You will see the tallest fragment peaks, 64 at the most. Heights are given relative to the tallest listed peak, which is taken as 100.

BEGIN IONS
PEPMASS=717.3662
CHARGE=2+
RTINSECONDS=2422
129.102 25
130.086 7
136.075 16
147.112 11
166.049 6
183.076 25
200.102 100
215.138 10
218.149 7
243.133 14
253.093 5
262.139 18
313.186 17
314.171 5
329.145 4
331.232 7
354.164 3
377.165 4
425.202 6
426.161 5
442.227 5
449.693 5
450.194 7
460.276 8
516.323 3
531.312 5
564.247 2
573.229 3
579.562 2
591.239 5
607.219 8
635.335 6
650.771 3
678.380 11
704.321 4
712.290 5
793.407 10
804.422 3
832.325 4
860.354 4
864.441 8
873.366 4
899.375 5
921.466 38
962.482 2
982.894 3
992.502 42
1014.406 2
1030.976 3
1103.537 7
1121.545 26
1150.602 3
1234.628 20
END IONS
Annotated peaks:
y1 +K: 147.112
y2 +A: 218.149
y3 +I: 331.232
y4 +E: 460.276
y5 +A: 531.312
y6 +F: 678.380
y7 +D: 793.407
y8 +A: 864.441
y9 +G: 921.466
y10 +A: 992.502
y11 +E: 1121.545
y12 +I: 1234.628
b2 +AQ: 200.102
b3 +I: 313.186
b4 +E: 442.227
y1-H2O: 129.102
y1-NH3: 130.086
y11-H2O: 1103.537
b2-NH3: 183.076
b4-NH3: 425.202
int. IE-CO: 215.138
int. IE: 243.133
int. IEA: 314.171
int. EAGA: 329.145
Leading candidate: AQIEAGADFAEIAK - 99%
Elemental formula: C63H100N16O22
Precursor mass error: -1.4 ppm
Intensity explained: 74%

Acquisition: Digestion was done with trypsin. Setup: Orbitrap Fusion Lumos, HCD.